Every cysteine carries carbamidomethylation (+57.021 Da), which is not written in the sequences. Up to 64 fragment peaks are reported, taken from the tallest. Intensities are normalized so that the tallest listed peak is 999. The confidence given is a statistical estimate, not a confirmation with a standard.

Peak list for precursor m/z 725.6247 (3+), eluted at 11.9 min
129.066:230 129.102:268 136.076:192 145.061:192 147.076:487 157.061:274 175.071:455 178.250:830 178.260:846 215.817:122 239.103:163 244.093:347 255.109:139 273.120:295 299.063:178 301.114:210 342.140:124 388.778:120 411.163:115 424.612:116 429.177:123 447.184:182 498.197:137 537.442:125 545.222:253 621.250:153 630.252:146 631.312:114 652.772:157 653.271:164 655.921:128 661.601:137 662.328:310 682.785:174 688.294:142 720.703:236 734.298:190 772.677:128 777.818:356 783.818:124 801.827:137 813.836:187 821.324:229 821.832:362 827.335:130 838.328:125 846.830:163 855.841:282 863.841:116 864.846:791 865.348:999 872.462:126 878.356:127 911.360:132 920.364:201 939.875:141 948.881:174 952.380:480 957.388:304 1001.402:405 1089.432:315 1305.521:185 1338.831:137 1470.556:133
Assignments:
239.103: y2
952.380: y11
1089.432: y12
545.222: y12++
652.772: y14++
734.298: y15++
777.818: y16++
821.324: y17++
864.846: y18++
957.388: y20++
175.071: b2
447.184: b5
621.250: b7
855.841: y18-H2O++
920.364: y19-NH3++
948.881: y20-NH3++
157.061: b2-H2O
244.093: b3-H2O
301.114: b4-H2O
429.177: b5-H2O
147.076: a2
145.061: internal-SG
255.109: internal-SGQ-H2O
273.120: internal-SGQ
136.076: Y immonium
653.271: y14++ 13C
821.832: y17++ 13C
865.348: y18++ 13C
Sequences that fit:
1) SSSGQSSSYSQHGSGSGHSSGYG (high)
Molecular formula: C85H123N29O39
Monoisotopic mass: 2173.8533 Da
Mass error: -0.5 ppm
Intensity explained: 54%
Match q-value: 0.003
Source protein: Hornerin (HRNR, Q86YZ3)
Order taken from the database: G4-Q5, S10-Q11, G13-G21, Y22-G23

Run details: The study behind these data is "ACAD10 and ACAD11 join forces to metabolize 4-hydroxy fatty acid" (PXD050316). Organism: Homo sapiens. HA/SBP-tagged ACAD10 affinity-purified from HepG2 lysate with anti-HA or streptavidin beads; S-Trap digestion with trypsin/LysC; nano-LC reversed-phase C18 gradient; Orbitrap Fusion Lumos DDA with HCD, Orbitrap MS1/MS2; Proteome Discoverer Sequest search. The sample: material: cell lysate affinity pull-down; extract: anti-HA pull-down. The instrument in this experiment was Orbitrap Fusion Lumos; ions were fragmented by HCD.